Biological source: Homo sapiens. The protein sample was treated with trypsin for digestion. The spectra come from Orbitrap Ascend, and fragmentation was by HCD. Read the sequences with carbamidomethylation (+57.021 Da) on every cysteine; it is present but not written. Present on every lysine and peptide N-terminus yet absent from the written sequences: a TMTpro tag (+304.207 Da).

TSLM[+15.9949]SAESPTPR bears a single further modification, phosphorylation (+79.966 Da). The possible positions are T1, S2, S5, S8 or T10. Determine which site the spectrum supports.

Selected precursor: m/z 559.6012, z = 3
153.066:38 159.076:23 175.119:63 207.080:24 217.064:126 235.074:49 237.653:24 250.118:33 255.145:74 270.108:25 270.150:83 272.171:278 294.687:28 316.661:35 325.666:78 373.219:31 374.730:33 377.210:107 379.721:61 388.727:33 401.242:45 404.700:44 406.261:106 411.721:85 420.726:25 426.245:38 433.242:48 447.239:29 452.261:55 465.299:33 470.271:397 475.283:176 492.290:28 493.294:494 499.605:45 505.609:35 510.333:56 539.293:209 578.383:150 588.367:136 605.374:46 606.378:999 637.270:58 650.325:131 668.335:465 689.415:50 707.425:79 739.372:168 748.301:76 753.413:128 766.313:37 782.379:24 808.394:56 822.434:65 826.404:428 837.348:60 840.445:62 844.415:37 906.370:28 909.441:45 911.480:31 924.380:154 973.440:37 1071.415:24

Looking at y3 at 373.219 and y4 at 470.271, the match is with S8, not with T10. The observation of y5 at 637.270, y7 at 837.348 and b5 at 840.445 is consistent with S8 and inconsistent with S5. S8 fits b2 at 493.294, b3 at 606.378 and y8 at 924.380; the alternative, S2, fails to. The site turns out to be S8: TSLM[+15.9949]SAES[+79.9663]PTPR.

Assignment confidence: 99%
Assigned peaks: [(175.12, "y1"), (272.17, "y2"), (373.22, "y3"), (470.27, "y4"), (637.27, "y5"), (766.31, "y6"), (837.35, "y7"), (924.38, "y8"), (1071.42, "y9"), (406.26, "b1"), (493.29, "b2"), (606.38, "b3"), (753.41, "b4"), (840.45, "b5"), (911.48, "b6"), (255.15, "y2-NH3"), (452.26, "y4-H2O"), (539.29, "y5-H3PO4"), (270.15, "y5-H3PO4++"), (668.34, "y6-H3PO4"), (748.30, "y6-H2O"), (739.37, "y7-H3PO4"), (826.40, "y8-H3PO4"), (906.37, "y8-H2O"), (973.44, "y9-H3PO4"), (475.28, "b2-H2O"), (588.37, "b3-H2O"), (689.42, "b4-CH4SO"), (822.43, "b5-H2O"), (465.30, "a2"), (578.38, "a3"), (159.08, "internal SA"), (207.08, "internal M[+15.9949]S-CO"), (217.06, "internal M[+15.9949]S-H2O"), (235.07, "internal M[+15.9949]S")]